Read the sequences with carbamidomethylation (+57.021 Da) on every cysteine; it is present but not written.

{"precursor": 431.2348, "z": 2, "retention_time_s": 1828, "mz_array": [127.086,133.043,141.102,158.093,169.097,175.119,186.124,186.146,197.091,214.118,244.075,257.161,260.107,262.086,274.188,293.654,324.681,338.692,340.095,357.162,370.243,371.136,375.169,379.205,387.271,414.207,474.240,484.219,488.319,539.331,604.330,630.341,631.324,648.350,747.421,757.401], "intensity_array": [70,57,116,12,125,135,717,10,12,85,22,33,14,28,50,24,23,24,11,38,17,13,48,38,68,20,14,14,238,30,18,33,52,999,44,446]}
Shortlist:
1. NVCTLVR | confident
Calculated monoisotopic mass: 860.4538 Da | Precursor error: +1.4 ppm | Matched intensity: 74% | Bond coverage: 6 of 6 | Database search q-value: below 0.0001 | Source protein: Neutrophil elastase (ELANE, P08246) | Protein positions: 185-191 | Taxon: Homo sapiens | Measured neutral mass: 860.455 Da | Cleavage: one end was not made by the enzyme | Order not shown by the fragments: none
Peak assignments:
y1+	175.119
y2+	274.188
y3+	387.271
y4+	488.319
y5+	648.350
y5++	324.681
y6+	747.421
b2+	214.118
y1-NH3+	158.093
y2-NH3+	257.161
y3-NH3+	370.243
y5-H2O+	630.341
y5-NH3+	631.324
b2-NH3+	197.091
a2+	186.124
int. CT-H2O	244.075
int. VC	260.107
int. CT	262.086
int. CTL-H2O	357.162
int. CTL	375.169
int. VCTL	474.240
C(cam) immonium	133.043

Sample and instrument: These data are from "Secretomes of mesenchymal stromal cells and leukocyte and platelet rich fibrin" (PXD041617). The sample was sourced from Homo sapiens. The study compares the secreted proteome of human bone marrow mesenchymal stromal cells with that of leukocyte- and platelet-rich fibrin, an established growth-factor therapy, in the context of wound healing and regeneration. Conditioned media from three donors per group were analysed by label-free quantitative proteomics, with an additional pooled sample per group. Experimental condition: material: L-PRF conditioned medium; extract: conditioned medium, 3 kDa ultrafiltration. Digestion enzyme: trypsin. Fragment spectra were generated by HCD and measured on LTQ Orbitrap Elite.